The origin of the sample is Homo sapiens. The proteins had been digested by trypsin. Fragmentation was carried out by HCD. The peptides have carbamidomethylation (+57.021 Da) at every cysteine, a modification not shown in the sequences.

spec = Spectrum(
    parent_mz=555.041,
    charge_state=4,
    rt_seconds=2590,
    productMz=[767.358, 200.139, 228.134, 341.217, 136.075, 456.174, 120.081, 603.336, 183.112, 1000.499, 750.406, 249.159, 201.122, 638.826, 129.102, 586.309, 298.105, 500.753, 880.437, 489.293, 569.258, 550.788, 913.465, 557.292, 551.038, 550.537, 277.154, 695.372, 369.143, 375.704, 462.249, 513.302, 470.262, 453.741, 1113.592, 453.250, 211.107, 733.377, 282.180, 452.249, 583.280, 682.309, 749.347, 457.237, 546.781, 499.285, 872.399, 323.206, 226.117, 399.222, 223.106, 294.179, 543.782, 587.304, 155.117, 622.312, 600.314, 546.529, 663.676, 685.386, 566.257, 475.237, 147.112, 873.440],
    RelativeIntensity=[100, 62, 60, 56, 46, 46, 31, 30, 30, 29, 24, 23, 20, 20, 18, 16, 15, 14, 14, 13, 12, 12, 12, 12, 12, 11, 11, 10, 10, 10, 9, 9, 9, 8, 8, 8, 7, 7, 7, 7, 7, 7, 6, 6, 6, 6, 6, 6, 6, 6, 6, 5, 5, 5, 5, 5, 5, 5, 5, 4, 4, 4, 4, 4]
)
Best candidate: EVDKNNKLYLSYFNWRK (99%)
PTMs: none
Elemental formula: C103H153N27O28
Theoretical neutral mass: 2216.1378 Da
Matched intensity: 42%
Taxon: Homo sapiens
Observed mass: 2216.135 Da
Order taken from the database: E1-V2, D3-K7, W15-R16
Assigned peaks:
120.081	Imm-F
129.102	y1-18
136.075	Imm-Y
147.112	y1
201.122	a2
211.107	b2-18
375.704	y5^2
457.237	y6^2
462.249	b8-18^2
489.293	y3
500.753	y7^2
543.782	b9-18^2
550.537	precursor-18^4
550.788	precursor-17^4
551.038	precursor-17^4 iso1
557.292	y8^2
569.258	b5-17
586.309	y4-17
603.336	y4
638.826	y9^2
663.676	y15^3
682.309	b6-18
695.372	y10^2
733.377	y5-17
750.406	y5
913.465	y6
1000.499	y7
1113.592	y8